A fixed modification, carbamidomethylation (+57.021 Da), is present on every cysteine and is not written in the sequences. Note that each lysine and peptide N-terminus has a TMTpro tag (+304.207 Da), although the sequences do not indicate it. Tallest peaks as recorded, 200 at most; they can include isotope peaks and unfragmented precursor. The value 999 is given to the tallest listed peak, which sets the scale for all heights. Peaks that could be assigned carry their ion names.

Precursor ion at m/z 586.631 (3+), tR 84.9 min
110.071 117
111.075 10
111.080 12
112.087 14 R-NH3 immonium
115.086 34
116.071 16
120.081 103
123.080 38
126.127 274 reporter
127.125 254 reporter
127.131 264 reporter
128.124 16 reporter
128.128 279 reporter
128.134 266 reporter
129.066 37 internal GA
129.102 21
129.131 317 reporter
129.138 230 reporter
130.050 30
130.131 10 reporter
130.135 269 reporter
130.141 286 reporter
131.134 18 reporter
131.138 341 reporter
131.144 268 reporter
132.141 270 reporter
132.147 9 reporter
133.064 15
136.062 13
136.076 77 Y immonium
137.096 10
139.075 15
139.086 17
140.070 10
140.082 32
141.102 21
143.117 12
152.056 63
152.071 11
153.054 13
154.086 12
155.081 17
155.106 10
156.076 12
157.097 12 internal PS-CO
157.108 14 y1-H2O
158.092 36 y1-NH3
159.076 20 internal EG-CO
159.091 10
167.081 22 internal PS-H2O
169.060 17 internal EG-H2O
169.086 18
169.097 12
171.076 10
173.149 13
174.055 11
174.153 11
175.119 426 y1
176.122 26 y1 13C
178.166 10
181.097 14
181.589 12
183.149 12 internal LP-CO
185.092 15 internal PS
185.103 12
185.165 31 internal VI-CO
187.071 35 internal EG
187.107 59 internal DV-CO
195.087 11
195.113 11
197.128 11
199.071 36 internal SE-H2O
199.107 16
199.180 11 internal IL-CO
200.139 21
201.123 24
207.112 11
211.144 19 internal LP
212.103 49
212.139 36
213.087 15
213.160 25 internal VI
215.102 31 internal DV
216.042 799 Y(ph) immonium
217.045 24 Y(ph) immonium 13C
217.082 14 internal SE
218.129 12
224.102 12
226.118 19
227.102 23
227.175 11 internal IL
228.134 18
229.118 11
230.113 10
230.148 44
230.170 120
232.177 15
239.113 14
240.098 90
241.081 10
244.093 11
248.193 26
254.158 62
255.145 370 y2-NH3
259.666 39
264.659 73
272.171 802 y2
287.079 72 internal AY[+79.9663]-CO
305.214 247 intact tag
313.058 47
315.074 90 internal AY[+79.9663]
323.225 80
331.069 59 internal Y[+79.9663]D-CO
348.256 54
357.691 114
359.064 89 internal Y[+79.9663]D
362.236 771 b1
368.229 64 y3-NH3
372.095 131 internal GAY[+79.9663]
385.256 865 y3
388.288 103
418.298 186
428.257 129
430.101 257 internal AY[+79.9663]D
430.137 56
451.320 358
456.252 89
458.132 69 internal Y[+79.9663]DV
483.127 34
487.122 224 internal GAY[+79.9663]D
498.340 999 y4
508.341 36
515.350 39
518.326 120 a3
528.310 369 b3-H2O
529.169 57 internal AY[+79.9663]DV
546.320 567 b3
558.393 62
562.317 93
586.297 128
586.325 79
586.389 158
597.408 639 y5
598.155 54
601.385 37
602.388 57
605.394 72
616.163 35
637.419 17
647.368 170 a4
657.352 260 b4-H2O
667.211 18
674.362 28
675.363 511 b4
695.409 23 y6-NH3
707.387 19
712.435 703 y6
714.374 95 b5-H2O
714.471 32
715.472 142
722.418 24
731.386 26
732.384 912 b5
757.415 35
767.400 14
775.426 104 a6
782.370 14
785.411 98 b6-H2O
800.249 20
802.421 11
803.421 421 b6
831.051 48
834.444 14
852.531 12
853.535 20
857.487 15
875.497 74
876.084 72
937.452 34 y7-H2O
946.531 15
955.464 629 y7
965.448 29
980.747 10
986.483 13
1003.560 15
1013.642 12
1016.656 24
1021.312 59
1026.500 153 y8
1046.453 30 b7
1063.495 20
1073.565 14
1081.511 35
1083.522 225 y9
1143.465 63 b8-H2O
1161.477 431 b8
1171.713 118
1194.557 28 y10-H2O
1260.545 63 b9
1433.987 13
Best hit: GPSEGAY[+79.9663]DVILPR, probability 0.99
PTMs: phosphorylation on Y7
Calculated monoisotopic mass: 1756.8722 Da
Intensity explained: 78%
Backbone bonds with an ion: 11 of 12
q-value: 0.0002
Protein match: G-protein coupled receptor family C group 5 member C (Gprc5c, Q8K3J9)
Protein's organism: Mus musculus
Measured neutral mass: 1756.871 Da

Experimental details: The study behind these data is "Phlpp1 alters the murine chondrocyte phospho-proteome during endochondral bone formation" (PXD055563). Organism of origin: Mus musculus. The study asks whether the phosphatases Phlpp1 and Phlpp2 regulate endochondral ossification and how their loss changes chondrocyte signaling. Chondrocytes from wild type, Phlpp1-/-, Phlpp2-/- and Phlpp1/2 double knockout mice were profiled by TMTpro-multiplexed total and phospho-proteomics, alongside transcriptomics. Conditions of this sample: material: chondrocytes; extract: phosphopeptide enriched (Fe-NTA); fraction: 11. The digesting enzyme was trypsin. The experiment used Orbitrap Fusion Lumos as its mass spectrometer.